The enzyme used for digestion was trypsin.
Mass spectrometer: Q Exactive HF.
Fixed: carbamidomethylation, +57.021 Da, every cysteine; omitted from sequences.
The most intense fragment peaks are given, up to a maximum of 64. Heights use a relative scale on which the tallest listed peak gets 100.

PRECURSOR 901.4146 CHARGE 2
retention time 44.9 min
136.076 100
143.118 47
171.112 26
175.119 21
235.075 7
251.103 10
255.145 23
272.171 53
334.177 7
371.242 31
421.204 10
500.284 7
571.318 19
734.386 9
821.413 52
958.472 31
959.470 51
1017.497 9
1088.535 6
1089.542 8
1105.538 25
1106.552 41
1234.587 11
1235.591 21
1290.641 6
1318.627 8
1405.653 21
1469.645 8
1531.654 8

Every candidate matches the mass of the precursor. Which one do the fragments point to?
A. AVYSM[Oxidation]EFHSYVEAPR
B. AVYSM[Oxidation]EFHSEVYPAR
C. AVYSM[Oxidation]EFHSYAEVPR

Answer C: AVYSM[Oxidation]EFHSYAEVPR. Looking at matched b and y ions, we get 11 for A, 9 for B and 13 for C.

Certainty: confident
Labelled peaks:
immonium Y 136.076
y2 272.171
y7 821.413
a2 143.118
y3 371.242
y8 958.472
b2 171.112
y9 1105.538
y2-NH3 255.145
y1 175.119
y5 571.318
y10 1234.587
YS internal 251.103
b4 421.204
y6 734.386
b3 334.177
SM[Oxidation] internal 235.075
y4 500.284